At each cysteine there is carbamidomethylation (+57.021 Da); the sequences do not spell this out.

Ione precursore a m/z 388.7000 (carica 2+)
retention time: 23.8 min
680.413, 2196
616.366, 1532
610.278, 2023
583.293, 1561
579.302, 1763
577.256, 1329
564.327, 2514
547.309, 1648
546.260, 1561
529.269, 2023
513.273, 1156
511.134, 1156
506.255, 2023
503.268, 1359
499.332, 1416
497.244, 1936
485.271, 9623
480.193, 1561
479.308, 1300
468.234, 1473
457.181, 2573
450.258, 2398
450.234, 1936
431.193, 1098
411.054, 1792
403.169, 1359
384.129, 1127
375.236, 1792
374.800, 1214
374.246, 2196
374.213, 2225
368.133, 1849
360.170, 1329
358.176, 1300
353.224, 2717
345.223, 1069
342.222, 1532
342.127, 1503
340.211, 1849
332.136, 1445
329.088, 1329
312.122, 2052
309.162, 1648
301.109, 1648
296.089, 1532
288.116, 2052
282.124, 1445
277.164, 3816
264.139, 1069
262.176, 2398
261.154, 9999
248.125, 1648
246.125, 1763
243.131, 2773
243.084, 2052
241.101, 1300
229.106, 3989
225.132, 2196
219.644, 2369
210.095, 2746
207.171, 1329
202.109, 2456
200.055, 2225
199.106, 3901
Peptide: CLELGGK - fair, 80%
What each peak is: 261.154 = y3 | 374.246 = y4 | 616.366 = y6 | 403.169 = b3 | 485.271 = y5-H2O | 246.125 = a2

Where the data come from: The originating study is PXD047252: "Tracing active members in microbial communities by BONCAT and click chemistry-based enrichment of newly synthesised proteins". The study covers Saccharomyces cerevisiae and Escherichia coli str. K-12 substr. W3110. Sample conditions: extract: newly synthesised protein eluate (amino acid-blocked streptavidin beads). The proteins underwent trypsin digestion. Which instrument? Bruker Daltonics timsTOF series.